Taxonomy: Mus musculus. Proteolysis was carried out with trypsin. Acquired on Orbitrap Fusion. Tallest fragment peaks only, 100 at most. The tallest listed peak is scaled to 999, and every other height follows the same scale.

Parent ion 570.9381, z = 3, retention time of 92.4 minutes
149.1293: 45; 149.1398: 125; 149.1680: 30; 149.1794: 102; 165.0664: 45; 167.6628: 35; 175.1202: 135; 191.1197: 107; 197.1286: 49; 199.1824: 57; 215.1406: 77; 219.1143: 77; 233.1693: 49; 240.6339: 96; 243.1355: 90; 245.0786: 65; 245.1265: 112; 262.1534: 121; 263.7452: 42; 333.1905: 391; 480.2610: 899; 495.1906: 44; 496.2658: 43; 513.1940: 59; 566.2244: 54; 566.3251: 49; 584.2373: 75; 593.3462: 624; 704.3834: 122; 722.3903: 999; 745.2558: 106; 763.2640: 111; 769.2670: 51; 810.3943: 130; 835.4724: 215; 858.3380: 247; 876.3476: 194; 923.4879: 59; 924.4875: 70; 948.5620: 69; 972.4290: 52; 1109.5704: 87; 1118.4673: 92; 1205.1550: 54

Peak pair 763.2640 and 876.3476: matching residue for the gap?
A residue mass of 113.0841, that of leucine or isoleucine (L/I), matches the observed gap of 113.0836.

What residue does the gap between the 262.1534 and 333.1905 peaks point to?
The interval measures 71.0371 and matches alanine (A), residue mass 71.0371.

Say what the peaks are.
ion	m/z
y1	175.1202
internal-FA-CO	191.1197
internal-IE-CO	215.1406
internal-FA	219.1143
y4^2	240.6339
internal-IE	243.1355
internal-DE	245.0786
y2-NH3	245.1265
y2	262.1534
y3	333.1905
y4	480.2610
b6-H2O	513.1940
b7-H2O	584.2373
y5	593.3462
y6-H2O	704.3834
y6	722.3903
b8-H2O	745.2558
b8	763.2640
y7	835.4724
b9-H2O	858.3380
b9	876.3476
y8	948.5620
y9	1109.5704
b11	1118.4673

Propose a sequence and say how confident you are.
GAGTDEAC(cm)LIEIFASR
ID confidence: secure
Next best: none

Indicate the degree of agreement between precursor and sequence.
Error -0.3 ppm vs. calculated m/z 570.9383.